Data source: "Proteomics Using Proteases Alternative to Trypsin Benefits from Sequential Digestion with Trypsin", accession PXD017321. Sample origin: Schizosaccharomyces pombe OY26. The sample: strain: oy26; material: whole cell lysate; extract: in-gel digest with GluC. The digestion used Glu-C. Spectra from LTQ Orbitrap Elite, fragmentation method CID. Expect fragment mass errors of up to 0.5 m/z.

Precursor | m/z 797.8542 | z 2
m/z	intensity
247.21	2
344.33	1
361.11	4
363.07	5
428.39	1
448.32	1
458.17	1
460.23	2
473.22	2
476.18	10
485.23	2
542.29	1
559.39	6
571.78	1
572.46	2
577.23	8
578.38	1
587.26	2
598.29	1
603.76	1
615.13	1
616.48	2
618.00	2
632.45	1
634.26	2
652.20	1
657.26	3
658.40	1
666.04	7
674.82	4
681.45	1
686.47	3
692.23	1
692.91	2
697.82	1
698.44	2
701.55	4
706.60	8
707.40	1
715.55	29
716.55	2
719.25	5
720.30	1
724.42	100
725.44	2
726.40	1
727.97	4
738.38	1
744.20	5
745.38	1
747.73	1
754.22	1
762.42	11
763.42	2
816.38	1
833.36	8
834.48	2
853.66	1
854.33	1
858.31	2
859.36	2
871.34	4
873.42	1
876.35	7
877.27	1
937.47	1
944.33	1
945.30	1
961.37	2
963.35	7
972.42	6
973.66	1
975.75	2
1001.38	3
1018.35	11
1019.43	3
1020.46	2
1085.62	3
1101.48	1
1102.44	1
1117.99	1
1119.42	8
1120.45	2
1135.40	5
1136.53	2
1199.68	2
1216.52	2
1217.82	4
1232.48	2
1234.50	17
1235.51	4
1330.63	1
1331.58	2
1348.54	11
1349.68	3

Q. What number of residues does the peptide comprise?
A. Its length is 15 residues.

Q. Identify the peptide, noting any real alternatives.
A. M[Oxidation]SQLTGQNSGDVNVE
Confidence in the match: near certain, 98%

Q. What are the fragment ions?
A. y3 (361.11), b3 (363.07), y4 (460.23), b4 (476.18), b5 (577.23), b5 isotope (578.38), y7 (719.25), y7 isotope (720.30), b7-H2O (744.20), b7-H2O isotope (745.38), b7 (762.42), b7 isotope (763.42), y8 (833.36), y8 isotope (834.48), b8-H2O (858.31), b8 (876.35), b8 isotope (877.27), y9 (961.37), b9 (963.35), y10-NH3 (1001.38), y10 (1018.35), y10 isotope (1019.43), y11 (1119.42), y11 isotope (1120.45), b11 (1135.40), b11 isotope (1136.53), b12-H2O (1216.52), b12 (1234.50), b12 isotope (1235.51), b13 (1348.54), b13 isotope (1349.68)